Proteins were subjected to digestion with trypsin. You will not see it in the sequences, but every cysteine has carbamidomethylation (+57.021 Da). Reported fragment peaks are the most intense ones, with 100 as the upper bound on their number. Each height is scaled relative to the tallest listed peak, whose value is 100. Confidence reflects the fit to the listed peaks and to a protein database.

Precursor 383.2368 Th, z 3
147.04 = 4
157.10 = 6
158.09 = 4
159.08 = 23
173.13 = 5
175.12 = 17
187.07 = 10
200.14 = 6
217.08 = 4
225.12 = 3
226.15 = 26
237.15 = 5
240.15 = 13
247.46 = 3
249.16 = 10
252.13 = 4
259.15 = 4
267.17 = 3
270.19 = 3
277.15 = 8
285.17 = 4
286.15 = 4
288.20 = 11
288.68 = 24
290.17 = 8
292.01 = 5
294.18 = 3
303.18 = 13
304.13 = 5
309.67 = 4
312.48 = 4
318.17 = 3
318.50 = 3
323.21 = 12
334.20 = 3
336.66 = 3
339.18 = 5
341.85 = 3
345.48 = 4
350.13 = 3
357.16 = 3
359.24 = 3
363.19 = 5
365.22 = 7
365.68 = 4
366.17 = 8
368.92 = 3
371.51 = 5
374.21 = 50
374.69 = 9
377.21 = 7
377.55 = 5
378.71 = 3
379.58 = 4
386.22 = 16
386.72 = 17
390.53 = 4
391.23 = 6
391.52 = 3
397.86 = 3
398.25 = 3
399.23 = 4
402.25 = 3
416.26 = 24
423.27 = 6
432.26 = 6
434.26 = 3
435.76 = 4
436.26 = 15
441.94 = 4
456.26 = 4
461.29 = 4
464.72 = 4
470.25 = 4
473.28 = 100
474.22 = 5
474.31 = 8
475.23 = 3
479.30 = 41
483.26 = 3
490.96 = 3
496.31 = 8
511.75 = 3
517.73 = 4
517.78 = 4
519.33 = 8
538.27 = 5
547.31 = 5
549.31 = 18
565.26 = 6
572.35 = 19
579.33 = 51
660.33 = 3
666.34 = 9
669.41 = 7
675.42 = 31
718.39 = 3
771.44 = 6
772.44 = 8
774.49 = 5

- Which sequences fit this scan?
  1. GVKPPPVVAQR (confidence 0.99)

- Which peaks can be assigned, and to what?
  b2+: 157.10
y1-NH3+: 158.09
y1+: 175.12
internal KP: 226.15
y4++: 237.15
b5++: 240.15
y2-H2O+: 285.17
y2-NH3+: 286.15
b6++: 288.68
internal PPV: 294.18
y2+: 303.18
internal KPP: 323.21
b4-NH3+: 365.22
y3+: 374.21
internal PPPV: 391.23
y8++: 432.26
y4-NH3+: 456.26
b5-H2O+: 461.29
y4+: 473.28
b5+: 479.30
y9++: 496.31
y5+: 572.35
y6+: 669.41
b7+: 675.42
b8+: 774.49

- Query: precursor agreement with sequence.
  Using the theoretical m/z of 383.2364, one obtains an error of +1.1 ppm.

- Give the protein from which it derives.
  Uncharacterized protein (TGME49_264890, S8EZD2), residues 1269 to 1279.